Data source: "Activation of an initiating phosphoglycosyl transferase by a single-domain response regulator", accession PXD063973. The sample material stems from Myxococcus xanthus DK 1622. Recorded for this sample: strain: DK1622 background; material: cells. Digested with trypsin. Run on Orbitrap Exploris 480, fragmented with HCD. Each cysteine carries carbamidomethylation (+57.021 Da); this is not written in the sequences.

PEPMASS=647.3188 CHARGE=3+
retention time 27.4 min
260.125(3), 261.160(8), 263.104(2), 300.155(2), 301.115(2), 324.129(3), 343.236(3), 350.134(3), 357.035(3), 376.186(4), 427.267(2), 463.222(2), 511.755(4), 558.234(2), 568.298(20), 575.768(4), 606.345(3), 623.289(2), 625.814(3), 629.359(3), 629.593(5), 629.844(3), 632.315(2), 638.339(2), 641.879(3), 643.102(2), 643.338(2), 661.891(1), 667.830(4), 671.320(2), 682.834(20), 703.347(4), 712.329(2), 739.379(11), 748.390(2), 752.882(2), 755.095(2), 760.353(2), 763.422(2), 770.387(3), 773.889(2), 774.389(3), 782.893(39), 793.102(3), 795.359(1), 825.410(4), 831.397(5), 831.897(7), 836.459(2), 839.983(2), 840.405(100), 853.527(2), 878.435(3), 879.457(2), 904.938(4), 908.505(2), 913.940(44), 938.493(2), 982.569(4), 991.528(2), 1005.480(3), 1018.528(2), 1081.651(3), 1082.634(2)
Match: IFDSLNDLGSMEVSTRR, high
Formula: C81H134N24O29S
Calculated mass: 1938.9469 Da
Precursor mass error: -6.4 ppm
Bonds covered: 8 of 16
Assigned peaks:
260.125(3) (?), 261.160(8) (b2), 263.104(2) (int FD), 300.155(2) (?), 301.115(2) (?), 324.129(3) (?), 343.236(3) (?), 350.134(3) (int FDS), 357.035(3) (?), 376.186(4) (b3), 427.267(2) (?), 463.222(2) (b4), 511.755(4) (y9 2+), 558.234(2) (?), 568.298(20) (y10 2+), 575.768(4) (?), 606.345(3) (?), 623.289(2) (?), 625.814(3) (y11 2+), 629.359(3) (?), 629.593(5) (?), 629.844(3) (?), 632.315(2) (?), 638.339(2) (?), 641.879(3) (?), 643.102(2) (?), 643.338(2) (?), 661.891(1) (?), 667.830(4) (?), 671.320(2) (?), 682.834(20) (y12 2+), 703.347(4) (?), 712.329(2) (?), 739.379(11) (y13 2+), 748.390(2) (?), 752.882(2) (?), 755.095(2) (?), 760.353(2) (?), 763.422(2) (?), 770.387(3) (?), 773.889(2) (y14-H2O 2+), 774.389(3) (?), 782.893(39) (y14 2+), 793.102(3) (?), 795.359(1) (?), 825.410(4) (?), 831.397(5) (y15-H2O 2+), 831.897(7) (y15-NH3 2+), 836.459(2) (?), 839.983(2) (?), 840.405(100) (y15 2+), 853.527(2) (?), 878.435(3) (?), 879.457(2) (?), 904.938(4) (y16-H2O 2+), 908.505(2) (?), 913.940(44) (y16 2+), 938.493(2) (?), 982.569(4) (?), 991.528(2) (?), 1005.480(3) (y9-NH3), 1018.528(2) (?), 1081.651(3) (?), 1082.634(2) (?)
Apparently also in the isolation window: AHDYALVHQDIAAVVEASRPVPVK, 4+, precursor 647.10. Ions: b3 (324.129), y3 (343.236), b5 (558.234), b6 (671.320), b7 (770.387), y8 (853.527), y9 (982.569)